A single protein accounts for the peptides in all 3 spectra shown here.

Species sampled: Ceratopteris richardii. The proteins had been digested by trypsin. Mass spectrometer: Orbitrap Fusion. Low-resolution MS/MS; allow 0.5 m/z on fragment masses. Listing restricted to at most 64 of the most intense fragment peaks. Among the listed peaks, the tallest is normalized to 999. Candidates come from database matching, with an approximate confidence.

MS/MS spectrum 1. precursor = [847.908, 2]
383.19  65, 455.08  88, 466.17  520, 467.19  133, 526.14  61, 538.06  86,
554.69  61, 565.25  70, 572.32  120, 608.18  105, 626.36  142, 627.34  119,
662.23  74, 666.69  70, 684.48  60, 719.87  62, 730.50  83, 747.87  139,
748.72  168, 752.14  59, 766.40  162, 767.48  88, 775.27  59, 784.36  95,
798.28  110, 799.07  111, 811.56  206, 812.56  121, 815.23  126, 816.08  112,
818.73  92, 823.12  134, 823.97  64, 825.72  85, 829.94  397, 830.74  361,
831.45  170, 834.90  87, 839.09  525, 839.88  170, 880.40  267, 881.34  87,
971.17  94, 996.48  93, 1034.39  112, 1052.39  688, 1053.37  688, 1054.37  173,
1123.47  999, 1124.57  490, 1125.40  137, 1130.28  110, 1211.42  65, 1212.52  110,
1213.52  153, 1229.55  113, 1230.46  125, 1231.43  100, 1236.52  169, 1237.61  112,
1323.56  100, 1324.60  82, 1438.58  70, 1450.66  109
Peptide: VTGNSLAGDNNSVGYAR
Match probability: 0.99
Fragment ions: 466.17 -> y4 | 565.25 -> y5 | 766.40 -> y7 | 880.40 -> y8 | 1052.39 -> y10 | 1123.47 -> y11 | 1236.52 -> y12 | 1323.56 -> y13 | 662.23 -> y13++ | 747.87 -> y15++ | 572.32 -> b6 | 815.23 -> b9 | 1229.55 -> b13 | 1034.39 -> y10-H2O | 626.36 -> b7-NH3 | 1211.42 -> b13-H2O | 1212.52 -> b13-NH3 | 798.28 -> b9-NH3 or y16++ | 839.09 -> p-H2O++ | 467.19 -> y4 isotope | 767.48 -> y7 isotope | 881.34 -> y8 isotope | 1124.57 -> y11 isotope | 1237.61 -> y12 isotope | 1324.60 -> y13 isotope

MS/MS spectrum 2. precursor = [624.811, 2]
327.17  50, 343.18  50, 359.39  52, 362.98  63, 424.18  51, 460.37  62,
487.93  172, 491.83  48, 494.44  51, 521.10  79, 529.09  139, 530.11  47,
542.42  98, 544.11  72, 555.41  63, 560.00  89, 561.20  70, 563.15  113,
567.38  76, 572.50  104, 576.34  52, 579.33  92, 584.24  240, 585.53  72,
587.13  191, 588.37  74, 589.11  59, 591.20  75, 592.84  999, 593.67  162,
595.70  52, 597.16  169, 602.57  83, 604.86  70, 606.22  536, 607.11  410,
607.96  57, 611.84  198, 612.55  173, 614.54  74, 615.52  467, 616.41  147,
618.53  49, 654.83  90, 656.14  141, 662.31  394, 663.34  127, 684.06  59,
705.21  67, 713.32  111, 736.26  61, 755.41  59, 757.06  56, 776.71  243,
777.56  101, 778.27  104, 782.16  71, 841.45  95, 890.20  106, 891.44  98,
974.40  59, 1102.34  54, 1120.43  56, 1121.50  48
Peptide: KDDEVPALSM[+15.9949]K
Match probability: 0.95
Fragment ions: 662.31 -> y6 | 890.20 -> y8 | 1120.43 -> y10 | 487.93 -> b4 | 587.13 -> b5 | 684.06 -> b6 | 362.98 -> y3-H2O | 656.14 -> a6 | 615.52 -> p-H2O++ | 663.34 -> y6 isotope | 1121.50 -> y10 isotope

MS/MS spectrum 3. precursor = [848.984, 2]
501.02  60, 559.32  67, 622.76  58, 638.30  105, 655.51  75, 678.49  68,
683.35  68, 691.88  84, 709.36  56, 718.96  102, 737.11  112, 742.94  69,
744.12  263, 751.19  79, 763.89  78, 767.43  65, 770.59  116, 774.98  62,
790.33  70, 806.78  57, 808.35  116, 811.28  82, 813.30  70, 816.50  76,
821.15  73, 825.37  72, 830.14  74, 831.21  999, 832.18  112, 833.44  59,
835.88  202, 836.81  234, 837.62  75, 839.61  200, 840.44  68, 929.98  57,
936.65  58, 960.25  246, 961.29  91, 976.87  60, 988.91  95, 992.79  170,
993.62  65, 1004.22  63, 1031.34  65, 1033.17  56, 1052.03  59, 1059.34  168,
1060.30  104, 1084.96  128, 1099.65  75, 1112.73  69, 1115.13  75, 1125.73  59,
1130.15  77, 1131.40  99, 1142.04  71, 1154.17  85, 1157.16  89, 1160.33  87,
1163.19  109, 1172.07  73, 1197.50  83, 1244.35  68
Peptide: LVAGLLAVESGQDAVVR
Match probability: 0.99
Fragment ions: 744.12 -> y7 | 831.21 -> y8 | 960.25 -> y9 | 1059.34 -> y10 | 638.30 -> b7 | 813.30 -> y8-H2O | 839.61 -> p-H2O++ | 832.18 -> y8 isotope | 961.29 -> y9 isotope | 1060.30 -> y10 isotope

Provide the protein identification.
Desiccation-related protein PCC13-62 (KP509_19G026500, A0A8T2SMW8).

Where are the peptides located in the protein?
LVAGLLAVESGQDAVVR (210-226), KDDEVPALSMK (233-243), VTGNSLAGDNNSVGYAR (280-296).

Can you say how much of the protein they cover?
Covered residues: 45/335 (13%).